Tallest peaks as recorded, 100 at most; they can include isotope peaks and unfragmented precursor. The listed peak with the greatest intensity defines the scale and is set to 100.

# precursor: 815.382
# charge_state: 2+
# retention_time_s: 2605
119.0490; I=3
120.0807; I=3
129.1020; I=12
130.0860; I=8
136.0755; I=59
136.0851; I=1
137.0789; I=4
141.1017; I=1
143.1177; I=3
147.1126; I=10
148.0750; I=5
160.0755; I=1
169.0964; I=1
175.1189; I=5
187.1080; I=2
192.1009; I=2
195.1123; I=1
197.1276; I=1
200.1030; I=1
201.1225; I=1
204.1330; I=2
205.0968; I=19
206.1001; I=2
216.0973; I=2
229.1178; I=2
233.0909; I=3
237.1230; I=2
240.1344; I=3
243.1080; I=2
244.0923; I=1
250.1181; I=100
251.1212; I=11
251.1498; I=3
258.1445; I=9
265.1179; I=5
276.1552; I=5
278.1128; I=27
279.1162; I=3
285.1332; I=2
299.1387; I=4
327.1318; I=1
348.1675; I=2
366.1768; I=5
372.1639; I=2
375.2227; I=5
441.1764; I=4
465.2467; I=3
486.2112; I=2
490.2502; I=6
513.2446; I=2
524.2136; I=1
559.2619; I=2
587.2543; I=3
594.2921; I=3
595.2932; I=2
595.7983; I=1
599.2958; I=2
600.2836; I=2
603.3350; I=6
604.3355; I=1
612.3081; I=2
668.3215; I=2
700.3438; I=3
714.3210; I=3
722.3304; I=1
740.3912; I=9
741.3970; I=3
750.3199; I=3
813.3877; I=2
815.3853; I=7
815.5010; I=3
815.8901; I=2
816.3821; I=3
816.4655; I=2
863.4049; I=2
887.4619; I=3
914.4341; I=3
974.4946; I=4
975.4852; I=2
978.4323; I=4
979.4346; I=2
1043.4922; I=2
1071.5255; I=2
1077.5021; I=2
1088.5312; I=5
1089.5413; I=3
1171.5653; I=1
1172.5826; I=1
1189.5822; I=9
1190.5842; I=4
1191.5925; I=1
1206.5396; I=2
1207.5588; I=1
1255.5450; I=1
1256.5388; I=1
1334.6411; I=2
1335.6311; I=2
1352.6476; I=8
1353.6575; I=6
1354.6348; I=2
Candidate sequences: {"(cam)-GYYTNSFHLDVEK": 0.70, "anything else": 0.30}
What each peak is: F immonium 120.0807 | y1-H2O+ 129.1020 | y1-NH3+ 130.0860 | Y immonium 136.0755 | Y immonium M+1 137.0789 | y1+ 147.1126 | internal LD-CO 201.1225 | internal TN 216.0973 | internal LD 229.1178 | internal YT-CO 237.1230 | a2+ 250.1181 | a2+ M+1 251.1212 | internal HL 251.1498 | y2-H2O+ 258.1445 | internal YT 265.1179 | y2+ 276.1552 | b2+ 278.1128 | b2+ M+1 279.1162 | internal FH 285.1332 | internal YY-CO 299.1387 | internal YY 327.1318 | internal HLD 366.1768 | internal SFH 372.1639 | y3+ 375.2227 | b3+ 441.1764 | internal HLDV 465.2467 | internal NSFH 486.2112 | y4+ 490.2502 | internal FHLD 513.2446 | b4-H2O+ 524.2136 | y5+ 603.3350 | y5+ M+1 604.3355 | y6+ 740.3912 | y6+ M+1 741.3970 | precursor++ 815.3853 | precursor++ M+1 815.8901 | y7+ 887.4619 | y8+ 974.4946 | y9+ 1088.5312 | y9+ M+1 1089.5413 | y10-H2O+ 1171.5653 | y10+ 1189.5822 | y10+ M+1 1190.5842 | y10+ M+2 1191.5925 | b10+ 1255.5450 | b10+ M+1 1256.5388 | y11-H2O+ 1334.6411 | y11-NH3+ 1335.6311 | y11+ 1352.6476 | y11+ M+1 1353.6575

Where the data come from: Sampled organism(s): Escherichia coli. Peptides were produced with trypsin as the protease. Instrument and fragmentation method: Q Exactive, HCD.